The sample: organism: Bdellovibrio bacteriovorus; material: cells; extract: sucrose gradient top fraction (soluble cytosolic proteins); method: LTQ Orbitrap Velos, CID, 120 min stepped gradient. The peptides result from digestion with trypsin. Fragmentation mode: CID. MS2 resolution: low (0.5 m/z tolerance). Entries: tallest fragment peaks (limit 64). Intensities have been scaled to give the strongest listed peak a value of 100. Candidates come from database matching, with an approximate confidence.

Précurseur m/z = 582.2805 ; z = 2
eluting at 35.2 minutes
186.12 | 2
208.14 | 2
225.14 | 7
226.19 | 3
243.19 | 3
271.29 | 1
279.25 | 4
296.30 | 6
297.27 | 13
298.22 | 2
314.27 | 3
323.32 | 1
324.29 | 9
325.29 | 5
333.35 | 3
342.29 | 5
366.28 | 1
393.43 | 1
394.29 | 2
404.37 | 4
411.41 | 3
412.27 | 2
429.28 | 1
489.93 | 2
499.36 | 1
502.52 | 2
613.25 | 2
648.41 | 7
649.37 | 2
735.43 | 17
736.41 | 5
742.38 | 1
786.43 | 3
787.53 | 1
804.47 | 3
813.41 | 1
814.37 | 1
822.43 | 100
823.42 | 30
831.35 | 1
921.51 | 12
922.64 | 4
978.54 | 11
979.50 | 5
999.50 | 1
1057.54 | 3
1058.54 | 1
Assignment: ANGVSSDEASVK
Reliability: 0.99
Modifications: none; Monoisotopic mass: 1162.5466 Da; Precursor error: -0.1 ppm; Explained intensity: 78%; Backbone bonds with an ion: 7 of 11; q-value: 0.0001; Residues the ladder does not order: A1-N2, D7-E8, S10-K12
Assigned peaks:
186.12 | 2 unassigned
208.14 | 2 unassigned
225.14 | 7 b3-H2O
226.19 | 3 unassigned
243.19 | 3 b3
271.29 | 1 unassigned
279.25 | 4 unassigned
296.30 | 6 unassigned
297.27 | 13 unassigned
298.22 | 2 unassigned
314.27 | 3 a4
323.32 | 1 unassigned
324.29 | 9 b4-H2O
325.29 | 5 unassigned
333.35 | 3 y3
342.29 | 5 b4
366.28 | 1 unassigned
393.43 | 1 unassigned
394.29 | 2 unassigned
404.37 | 4 y4
411.41 | 3 b5-H2O
412.27 | 2 unassigned
429.28 | 1 unassigned
489.93 | 2 unassigned
499.36 | 1 unassigned
502.52 | 2 unassigned
613.25 | 2 unassigned
648.41 | 7 y6
649.37 | 2 y6 isotope
735.43 | 17 y7
736.41 | 5 y7 isotope
742.38 | 1 unassigned
786.43 | 3 unassigned
787.53 | 1 unassigned
804.47 | 3 y8-H2O
813.41 | 1 unassigned
814.37 | 1 unassigned
822.43 | 100 y8
823.42 | 30 y8 isotope
831.35 | 1 unassigned
921.51 | 12 y9
922.64 | 4 y9 isotope
978.54 | 11 y10
979.50 | 5 y10 isotope
999.50 | 1 unassigned
1057.54 | 3 unassigned
1058.54 | 1 unassigned